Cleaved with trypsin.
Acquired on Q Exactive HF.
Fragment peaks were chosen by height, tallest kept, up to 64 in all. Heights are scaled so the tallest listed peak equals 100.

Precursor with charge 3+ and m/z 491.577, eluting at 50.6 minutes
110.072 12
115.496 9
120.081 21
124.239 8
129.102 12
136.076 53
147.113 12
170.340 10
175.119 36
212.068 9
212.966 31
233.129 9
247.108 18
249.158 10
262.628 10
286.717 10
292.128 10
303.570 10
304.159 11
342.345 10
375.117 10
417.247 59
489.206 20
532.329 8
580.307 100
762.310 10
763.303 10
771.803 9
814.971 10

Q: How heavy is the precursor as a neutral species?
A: 1471.709 Da, the result of (m/z minus 1.00728) times 3.

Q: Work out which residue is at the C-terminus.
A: Arginine, R.

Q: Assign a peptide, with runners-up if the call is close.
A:
* QYPYNNLYLER, probability 99%

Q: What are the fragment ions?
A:
136.076  immonium Y
175.119  y1+
292.128  b2+
304.159  y2+
417.247  y3+
489.206  int(PYNN)
580.307  y4+
762.310  b6-H2O+
763.303  b6-NH3+

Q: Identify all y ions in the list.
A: y1, y2, y3 and y4.